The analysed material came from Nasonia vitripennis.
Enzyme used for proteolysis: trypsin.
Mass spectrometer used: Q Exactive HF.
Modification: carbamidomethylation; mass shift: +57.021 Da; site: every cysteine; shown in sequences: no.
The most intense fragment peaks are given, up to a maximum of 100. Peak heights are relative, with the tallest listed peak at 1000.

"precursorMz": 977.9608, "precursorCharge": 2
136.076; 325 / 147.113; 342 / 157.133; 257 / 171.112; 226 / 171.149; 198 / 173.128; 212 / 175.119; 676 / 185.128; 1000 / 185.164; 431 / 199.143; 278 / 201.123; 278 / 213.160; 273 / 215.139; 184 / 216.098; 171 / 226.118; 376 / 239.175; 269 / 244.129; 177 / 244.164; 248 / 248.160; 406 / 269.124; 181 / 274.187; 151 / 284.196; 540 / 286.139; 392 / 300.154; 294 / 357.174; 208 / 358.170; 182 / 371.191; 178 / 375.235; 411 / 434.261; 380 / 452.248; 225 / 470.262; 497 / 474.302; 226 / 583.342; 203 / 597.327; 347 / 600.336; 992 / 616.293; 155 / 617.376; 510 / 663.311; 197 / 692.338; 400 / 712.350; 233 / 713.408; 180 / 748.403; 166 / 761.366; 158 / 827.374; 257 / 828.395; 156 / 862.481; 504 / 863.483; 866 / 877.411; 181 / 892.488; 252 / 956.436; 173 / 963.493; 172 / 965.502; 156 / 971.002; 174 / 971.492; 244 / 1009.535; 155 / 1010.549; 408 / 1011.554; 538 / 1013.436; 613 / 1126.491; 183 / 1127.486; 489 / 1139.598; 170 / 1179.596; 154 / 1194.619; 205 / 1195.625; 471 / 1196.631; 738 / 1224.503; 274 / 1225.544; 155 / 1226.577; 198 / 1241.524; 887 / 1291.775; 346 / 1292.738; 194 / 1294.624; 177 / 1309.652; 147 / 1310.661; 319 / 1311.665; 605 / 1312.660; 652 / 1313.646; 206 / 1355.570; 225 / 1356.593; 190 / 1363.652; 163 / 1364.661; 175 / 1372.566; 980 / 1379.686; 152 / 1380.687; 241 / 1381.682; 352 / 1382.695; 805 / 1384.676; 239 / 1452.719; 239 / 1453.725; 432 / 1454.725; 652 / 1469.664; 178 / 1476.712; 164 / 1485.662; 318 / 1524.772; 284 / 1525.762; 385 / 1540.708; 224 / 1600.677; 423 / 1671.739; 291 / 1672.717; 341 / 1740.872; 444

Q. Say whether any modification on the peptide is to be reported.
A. The answer is no.

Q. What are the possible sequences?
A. IAVADLMNNGEDDYSVTK
Certainty: 99%
Other candidates: none

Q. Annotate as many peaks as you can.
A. y1 at 147.113; y2 at 248.160; y4 at 434.261; y5 at 597.327; y6 at 712.350; y7 at 827.374; y9 at 1013.436; y10 at 1127.486; y11 at 1241.524; y12 at 1372.566; y13 at 1485.662; y14 at 1600.677; b2 at 185.128; b3 at 284.196; b5 at 470.262; b6 at 583.342; y11-NH3 at 1224.503; b5-H2O at 452.248; b12-H2O at 1225.544; a2 at 157.133; internal VAD at 286.139; internal ADL at 300.154; internal AVAD at 357.174; imm Y at 136.076